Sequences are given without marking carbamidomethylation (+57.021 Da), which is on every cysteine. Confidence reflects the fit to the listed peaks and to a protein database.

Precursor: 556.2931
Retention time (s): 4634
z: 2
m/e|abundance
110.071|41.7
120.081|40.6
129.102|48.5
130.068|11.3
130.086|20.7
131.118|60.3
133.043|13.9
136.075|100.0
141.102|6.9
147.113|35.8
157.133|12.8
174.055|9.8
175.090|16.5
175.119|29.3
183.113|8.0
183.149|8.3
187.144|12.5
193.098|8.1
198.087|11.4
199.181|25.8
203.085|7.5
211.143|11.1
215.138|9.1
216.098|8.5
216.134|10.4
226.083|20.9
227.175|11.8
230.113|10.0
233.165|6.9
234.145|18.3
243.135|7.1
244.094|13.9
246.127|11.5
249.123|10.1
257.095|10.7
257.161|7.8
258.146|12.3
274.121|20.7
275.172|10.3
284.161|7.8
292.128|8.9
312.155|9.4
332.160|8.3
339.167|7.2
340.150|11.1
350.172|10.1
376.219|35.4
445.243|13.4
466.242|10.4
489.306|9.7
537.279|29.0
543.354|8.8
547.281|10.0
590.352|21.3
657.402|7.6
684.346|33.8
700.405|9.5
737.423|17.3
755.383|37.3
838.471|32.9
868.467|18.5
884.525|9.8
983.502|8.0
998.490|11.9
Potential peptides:
  LCTFTITQK 0.99
PTMs: only the fixed ones | Chemical formula: C49H82N12O15S | Calculated monoisotopic mass: 1110.5743 Da | Bond coverage: 8 of 8 | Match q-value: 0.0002 | Source protein: E3 ubiquitin-protein ligase UBR4 (Ubr4, A2AN08) | Location: 1660-1668 | Protein's organism: Mus musculus | Measured neutral mass: 1110.572 Da
Assignments: Imm-F 120.081, y1-H2O 129.102, y1-NH3 130.086, Imm-C(cam) 133.043, y1 147.113, a2 246.127, y2-H2O 257.161, y2-NH3 258.146, b2 274.121, y2 275.172, internal TFT-H2O 332.160, internal TFT 350.172, y3 376.219, y4 489.306, prec-H2O(2+) 547.281, y5 590.352, y6 737.423, y7 838.471, y8 998.490
Probable second peptide in the scan: QDIAFAYQR [z=2] - y1 175.119, b2 244.094, y3 466.242, y4 537.279, y5 684.346, y6 755.383, y7 868.467, y8 983.502

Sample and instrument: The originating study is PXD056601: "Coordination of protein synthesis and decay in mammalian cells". This one is from Mus musculus. The proteins were cleaved with trypsin. Run on Orbitrap Exploris 480, fragmented with HCD.